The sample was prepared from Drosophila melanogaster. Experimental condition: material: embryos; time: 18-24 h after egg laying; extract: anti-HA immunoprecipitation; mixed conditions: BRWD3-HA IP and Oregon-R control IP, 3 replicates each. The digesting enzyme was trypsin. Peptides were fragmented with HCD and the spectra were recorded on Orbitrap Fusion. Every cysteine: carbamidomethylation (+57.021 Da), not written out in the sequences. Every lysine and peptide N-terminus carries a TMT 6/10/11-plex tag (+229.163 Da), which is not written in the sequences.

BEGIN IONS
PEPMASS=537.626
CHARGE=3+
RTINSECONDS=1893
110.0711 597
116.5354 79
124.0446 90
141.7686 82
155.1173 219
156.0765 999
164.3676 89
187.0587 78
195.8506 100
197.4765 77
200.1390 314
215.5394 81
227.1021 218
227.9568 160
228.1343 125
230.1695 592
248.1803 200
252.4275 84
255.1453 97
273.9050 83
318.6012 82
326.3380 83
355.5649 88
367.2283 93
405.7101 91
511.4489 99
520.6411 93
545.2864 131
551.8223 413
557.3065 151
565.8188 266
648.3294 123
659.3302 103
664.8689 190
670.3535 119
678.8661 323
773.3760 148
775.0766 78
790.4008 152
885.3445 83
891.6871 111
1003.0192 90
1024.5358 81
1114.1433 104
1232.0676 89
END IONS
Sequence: SNNNNKPEVH
Conf.: 99%
Runners-up: none
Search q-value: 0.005; Taxon: Drosophila melanogaster
Interpreted peaks:
156.08: y1
255.15: y2
545.29: b3
659.33: b4
773.38: b5
565.82: b6^2
678.87: b8^2
557.31: b6-17^2
670.35: b8-17^2
110.07: imm H
230.17: whole tag